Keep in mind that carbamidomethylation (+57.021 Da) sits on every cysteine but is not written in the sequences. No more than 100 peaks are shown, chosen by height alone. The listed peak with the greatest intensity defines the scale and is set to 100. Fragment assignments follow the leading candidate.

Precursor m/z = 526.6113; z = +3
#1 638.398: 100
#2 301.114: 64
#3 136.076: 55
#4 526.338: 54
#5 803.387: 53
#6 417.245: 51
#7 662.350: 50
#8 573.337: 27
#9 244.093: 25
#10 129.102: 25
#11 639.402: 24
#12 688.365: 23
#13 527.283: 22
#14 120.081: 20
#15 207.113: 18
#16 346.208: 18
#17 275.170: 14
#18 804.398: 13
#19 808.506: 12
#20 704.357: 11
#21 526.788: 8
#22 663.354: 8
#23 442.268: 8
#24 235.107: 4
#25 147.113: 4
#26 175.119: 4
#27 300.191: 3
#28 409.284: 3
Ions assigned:
147.113 → y1
275.170 → y3
346.208 → y4
417.245 → y5
573.337 → y7
688.365 → y8
803.387 → y9
442.268 → b4
662.350 → b6
129.102 → y1-H2O
136.076 → imm Y
663.354 → b6 isotope
Best match: DKVVGYIDDGVAAGAK
Reliability: 0.99
Runners-up: nothing close
Modified residues: none; Mass error: +1.5 ppm; Explained intensity: 46%; Cleavages seen: 9 of 15; Source protein: methylmalonate-semialdehyde dehydrogenase (CoA acylating) (mmsA-I, Q88Q97); Position in protein: 330-345

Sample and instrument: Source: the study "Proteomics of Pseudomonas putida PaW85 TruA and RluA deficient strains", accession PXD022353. The sample is from Pseudomonas putida KT2440. The sample: strain: PaW85 (KT2440 isogenic); material: whole cells; genotype: rluA deletion; medium: M9 glucose + casamino acids; time: mid-log phase. Protease for the digest: trypsin. Measurements were performed with LTQ Orbitrap XL as the instrument.